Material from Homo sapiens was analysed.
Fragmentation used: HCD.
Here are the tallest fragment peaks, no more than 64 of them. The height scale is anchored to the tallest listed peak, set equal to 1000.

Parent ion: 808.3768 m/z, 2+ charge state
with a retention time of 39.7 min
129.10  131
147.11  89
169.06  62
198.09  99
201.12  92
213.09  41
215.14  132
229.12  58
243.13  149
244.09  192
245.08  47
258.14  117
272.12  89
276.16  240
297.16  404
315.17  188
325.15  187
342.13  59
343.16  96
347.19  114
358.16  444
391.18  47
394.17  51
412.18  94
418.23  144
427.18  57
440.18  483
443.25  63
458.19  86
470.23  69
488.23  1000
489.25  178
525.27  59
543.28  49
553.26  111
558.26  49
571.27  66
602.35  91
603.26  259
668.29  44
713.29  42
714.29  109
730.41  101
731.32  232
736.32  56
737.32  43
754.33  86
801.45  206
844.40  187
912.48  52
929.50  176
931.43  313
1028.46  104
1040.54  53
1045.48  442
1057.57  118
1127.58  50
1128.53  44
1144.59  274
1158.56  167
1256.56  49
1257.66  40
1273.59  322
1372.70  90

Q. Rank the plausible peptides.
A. {"EGGVDLNSIQDPDEK": "secure"}

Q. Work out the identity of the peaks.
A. y1 147.11 | y2 276.16 | y3 391.18 | y4 488.23 | y5 603.26 | y6 731.32 | y7 844.40 | y8 931.43 | y9 1045.48 | y10 1158.56 | y11 1273.59 | b3 244.09 | b4 343.16 | b5 458.19 | b6 571.27 | y1-H2O 129.10 | y2-H2O 258.14 | y4-H2O 470.23 | y6-NH3 714.29 | y9-NH3 1028.46 | y11-NH3 1256.56 | b2-H2O 169.06 | b4-H2O 325.15 | b5-H2O 440.18 | b6-H2O 553.26 | b7-NH3 668.29 | b8-H2O 754.33 | a4 315.17 | a6 543.28 | SI internal 201.12 | DP internal 213.09 | DL internal 229.12 | DE internal 245.08 | GVD internal 272.12 | PDE internal 342.13

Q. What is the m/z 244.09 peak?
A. m/z 244.09 is assigned as b3, that is, the first 3 residues (EGG), charge 1+.